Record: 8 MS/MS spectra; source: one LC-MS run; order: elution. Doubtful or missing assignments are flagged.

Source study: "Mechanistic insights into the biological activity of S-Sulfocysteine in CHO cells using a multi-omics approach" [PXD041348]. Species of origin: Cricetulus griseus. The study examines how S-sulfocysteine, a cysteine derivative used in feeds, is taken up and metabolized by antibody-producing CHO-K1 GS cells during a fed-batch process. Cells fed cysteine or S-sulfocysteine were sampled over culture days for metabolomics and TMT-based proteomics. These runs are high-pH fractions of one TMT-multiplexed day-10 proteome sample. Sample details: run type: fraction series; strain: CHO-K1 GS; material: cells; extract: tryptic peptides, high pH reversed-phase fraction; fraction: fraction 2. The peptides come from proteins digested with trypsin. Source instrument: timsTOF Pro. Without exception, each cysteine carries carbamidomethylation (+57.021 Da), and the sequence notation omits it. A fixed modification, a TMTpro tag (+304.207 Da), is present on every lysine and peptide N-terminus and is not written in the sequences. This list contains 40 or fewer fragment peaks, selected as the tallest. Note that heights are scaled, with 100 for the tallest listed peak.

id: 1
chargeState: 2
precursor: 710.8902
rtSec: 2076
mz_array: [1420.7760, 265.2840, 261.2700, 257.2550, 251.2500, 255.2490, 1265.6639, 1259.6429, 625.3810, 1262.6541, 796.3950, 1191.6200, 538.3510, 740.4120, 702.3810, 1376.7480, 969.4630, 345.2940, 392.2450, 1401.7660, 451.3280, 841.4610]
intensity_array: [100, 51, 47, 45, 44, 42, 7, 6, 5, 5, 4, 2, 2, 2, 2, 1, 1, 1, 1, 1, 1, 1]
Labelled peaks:
451.3280 y1
538.3510 y2
625.3810 y3
740.4120 y4
841.4610 y5
392.2450 b1
796.3950 b5
702.3810 prec-NH3²⁺
1420.7760 prec
Ranked matches:
1) SSTTDSSK - fairly high

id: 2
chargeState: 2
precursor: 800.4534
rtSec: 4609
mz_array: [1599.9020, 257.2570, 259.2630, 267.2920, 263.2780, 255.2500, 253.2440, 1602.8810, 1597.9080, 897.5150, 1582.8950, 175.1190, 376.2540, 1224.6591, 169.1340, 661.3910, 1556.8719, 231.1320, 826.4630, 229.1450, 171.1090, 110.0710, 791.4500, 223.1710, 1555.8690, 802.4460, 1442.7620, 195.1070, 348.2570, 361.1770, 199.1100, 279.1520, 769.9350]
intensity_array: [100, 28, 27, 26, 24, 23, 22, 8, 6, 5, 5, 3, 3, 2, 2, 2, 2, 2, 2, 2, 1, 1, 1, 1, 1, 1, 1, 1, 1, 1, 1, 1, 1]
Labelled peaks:
175.1190 y1
1224.6591 y12
376.2540 b1
897.5150 b6
348.2570 a1
791.4500 prec-H2O²⁺
1599.9020 prec
Ranked matches:
1) APTEPPVTSVAAR - fairly high

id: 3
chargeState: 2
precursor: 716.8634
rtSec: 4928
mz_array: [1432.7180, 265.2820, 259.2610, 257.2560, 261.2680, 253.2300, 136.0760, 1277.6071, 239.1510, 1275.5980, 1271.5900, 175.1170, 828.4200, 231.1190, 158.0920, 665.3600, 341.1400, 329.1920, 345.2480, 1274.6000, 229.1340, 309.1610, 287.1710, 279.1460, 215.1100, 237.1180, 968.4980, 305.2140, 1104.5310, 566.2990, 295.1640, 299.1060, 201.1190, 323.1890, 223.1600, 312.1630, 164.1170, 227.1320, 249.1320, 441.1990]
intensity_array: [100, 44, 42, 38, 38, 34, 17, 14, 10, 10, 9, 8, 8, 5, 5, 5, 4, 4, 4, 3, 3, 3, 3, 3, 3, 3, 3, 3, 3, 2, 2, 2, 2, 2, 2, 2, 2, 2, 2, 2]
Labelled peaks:
175.1170 y1
329.1920 y3
665.3600 b3
828.4200 b4
1104.5310 b6
158.0920 y1-NH3
312.1630 y3-NH3
1432.7180 prec
136.0760 immonium Y
305.2140 intact tag
Ranked matches:
1) CTVYFEGPR - fairly high

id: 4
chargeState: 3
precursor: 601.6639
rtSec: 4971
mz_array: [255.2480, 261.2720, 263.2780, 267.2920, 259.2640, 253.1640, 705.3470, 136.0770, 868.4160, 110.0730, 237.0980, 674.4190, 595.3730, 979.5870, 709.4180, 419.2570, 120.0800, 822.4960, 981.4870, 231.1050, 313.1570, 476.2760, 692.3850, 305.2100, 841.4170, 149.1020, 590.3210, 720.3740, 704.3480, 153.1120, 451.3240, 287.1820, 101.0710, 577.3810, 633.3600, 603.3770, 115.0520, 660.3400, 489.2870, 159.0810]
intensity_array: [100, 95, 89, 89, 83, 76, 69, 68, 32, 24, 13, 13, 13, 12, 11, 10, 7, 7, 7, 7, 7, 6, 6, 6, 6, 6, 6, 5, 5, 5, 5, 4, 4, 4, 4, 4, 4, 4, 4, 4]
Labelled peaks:
451.3240 y1
595.3730 y3
709.4180 y4
822.4960 y5
419.2570 b1
476.2760 b2
590.3210 b3
705.3470 b4
868.4160 b5
981.4870 b6
692.3850 y4-NH3
136.0770 immonium Y
Ranked matches:
1) NGNDYIINGSK - high

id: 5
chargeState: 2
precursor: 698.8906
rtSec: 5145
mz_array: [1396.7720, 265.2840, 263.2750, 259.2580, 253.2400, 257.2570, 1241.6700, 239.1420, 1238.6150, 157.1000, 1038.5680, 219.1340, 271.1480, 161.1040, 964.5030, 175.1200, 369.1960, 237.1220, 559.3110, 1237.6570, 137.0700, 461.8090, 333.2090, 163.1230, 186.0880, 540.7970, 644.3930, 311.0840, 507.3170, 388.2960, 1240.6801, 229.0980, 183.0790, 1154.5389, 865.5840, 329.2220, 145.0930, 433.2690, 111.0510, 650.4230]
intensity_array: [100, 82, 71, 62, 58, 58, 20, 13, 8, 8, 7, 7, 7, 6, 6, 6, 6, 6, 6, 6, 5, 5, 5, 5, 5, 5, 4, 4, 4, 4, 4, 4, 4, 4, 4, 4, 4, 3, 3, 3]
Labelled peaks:
175.1200 y1
559.3110 y5
964.5030 y8
433.2690 b1
1038.5680 b6
1396.7720 prec
Ranked matches:
1) QLYELSPSR - fairly high

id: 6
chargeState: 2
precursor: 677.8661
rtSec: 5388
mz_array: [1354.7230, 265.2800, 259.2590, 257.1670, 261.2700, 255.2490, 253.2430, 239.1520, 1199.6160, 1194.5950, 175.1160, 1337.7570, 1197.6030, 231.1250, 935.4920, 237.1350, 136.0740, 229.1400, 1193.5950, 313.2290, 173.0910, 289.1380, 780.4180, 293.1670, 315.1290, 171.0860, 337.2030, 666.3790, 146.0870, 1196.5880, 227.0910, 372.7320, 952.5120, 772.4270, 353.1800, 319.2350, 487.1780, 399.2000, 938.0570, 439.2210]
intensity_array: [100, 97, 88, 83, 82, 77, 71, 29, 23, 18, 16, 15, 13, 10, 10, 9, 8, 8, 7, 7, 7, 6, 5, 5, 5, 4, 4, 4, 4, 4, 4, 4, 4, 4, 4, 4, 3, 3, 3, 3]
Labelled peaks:
175.1160 y1
935.4920 y8
666.3790 b3
780.4180 b4
1354.7230 prec
Ranked matches:
1) DFVNEAISR - fairly high

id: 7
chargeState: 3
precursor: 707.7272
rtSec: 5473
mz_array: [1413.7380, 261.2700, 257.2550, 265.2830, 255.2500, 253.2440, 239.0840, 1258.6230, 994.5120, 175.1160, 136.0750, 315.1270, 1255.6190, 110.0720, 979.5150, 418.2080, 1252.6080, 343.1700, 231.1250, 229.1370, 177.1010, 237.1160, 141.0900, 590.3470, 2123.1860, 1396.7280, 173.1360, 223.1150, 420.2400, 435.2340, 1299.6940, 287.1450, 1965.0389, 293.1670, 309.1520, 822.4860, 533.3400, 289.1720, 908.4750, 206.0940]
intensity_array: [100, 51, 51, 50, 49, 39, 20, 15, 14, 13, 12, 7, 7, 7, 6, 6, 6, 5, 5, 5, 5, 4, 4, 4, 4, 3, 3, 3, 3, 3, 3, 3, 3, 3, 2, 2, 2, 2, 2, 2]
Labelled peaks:
822.4860 y4
1299.6940 b9
110.0720 immonium H
Ranked matches:
1) SSVQQVTHQLEEK - low
2) YSSSSLLEQLEEK - very low
3) FGDLRMRVTPSTPSPR - very low
The fragments do not clearly separate these candidates.
Likely co-fragmented peptide: DLGFNGAPYR, charge 2, m/z 707.37; its peaks: y3 435.2340, b3 590.3470, b6 908.4750, b7 979.5150, y9 994.5120

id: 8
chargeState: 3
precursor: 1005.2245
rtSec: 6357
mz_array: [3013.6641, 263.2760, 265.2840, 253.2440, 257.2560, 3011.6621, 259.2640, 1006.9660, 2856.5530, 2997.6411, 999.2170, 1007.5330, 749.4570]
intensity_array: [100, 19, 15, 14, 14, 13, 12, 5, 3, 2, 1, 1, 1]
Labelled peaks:
749.4570 y8²⁺
999.2170 prec-H2O³⁺
3013.6641 prec
Ranked matches:
1) QLQGQLEQGDDTAAEKLEK - low